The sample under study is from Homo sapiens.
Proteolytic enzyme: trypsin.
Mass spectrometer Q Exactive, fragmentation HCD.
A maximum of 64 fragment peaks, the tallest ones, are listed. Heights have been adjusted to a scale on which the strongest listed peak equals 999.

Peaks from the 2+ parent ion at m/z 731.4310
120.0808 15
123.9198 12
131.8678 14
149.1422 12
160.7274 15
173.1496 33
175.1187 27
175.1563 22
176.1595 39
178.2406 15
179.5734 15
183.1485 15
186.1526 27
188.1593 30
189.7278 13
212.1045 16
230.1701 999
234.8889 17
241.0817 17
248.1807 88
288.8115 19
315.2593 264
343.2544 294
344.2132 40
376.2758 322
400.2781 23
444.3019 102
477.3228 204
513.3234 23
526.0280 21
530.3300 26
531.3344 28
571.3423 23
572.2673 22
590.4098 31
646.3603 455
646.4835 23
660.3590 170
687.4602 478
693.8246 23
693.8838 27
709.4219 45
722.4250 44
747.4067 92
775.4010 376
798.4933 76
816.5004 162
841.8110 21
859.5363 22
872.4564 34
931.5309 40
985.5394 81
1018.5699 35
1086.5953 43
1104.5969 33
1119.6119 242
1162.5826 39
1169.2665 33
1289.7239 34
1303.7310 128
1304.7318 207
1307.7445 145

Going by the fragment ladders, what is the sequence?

Neutral mass 1460.847 Da (precursor m/z 731.4310, 2+).

y series | from C-terminus | start H2O + H+ (19.018):
y1 376.2758: +357.2580 = K(+229.16)
y2 477.3228: +101.0470 = T
y3 590.4098: +113.0870 = L/I
y4 687.4602: +97.0504 = P
y5 816.5004: +129.0402 = E
y6 931.5309: +115.0305 = D
y7 1018.5699: +87.0390 = S
y8 1119.6119: +101.0420 = T
Remainder from the last y ion to MH+: 342.24 = L/I with the terminal +229.16

In the b series, reading runs from the N-terminus and begins at a proton (1.007):
b1 343.2544: +342.2471 = L/I with the terminal +229.16
b2 444.3019: +101.0475 = T
b3 531.3344: +87.0325 = S
b4 646.3603: +115.0259 = D
b5 775.4010: +129.0407 = E
b6 872.4564: +97.0554 = P
b7 985.5394: +113.0830 = L/I
b8 1086.5953: +101.0559 = T
Step from the last b ion to MH+ less water: 357.25 = K(+229.16)

The matching sequence is (tmt)-ITSDEPLTK(tmt), which has a calculated mass of 1460.849 Da. These steps cannot tell L from I.

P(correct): 0.99
Fragment matches: 230.1701 (whole tag); 315.2593 (a1); 343.2544 (b1); 376.2758 (y1); 444.3019 (b2); 477.3228 (y2); 513.3234 (b3-H2O); 531.3344 (b3); 590.4098 (y3); 646.3603 (b4); 687.4602 (y4); 722.4250 (p-H2O++); 747.4067 (a5); 775.4010 (b5); 798.4933 (y5-H2O); 816.5004 (y5); 872.4564 (b6); 931.5309 (y6); 985.5394 (b7); 1018.5699 (y7); 1086.5953 (b8); 1119.6119 (y8)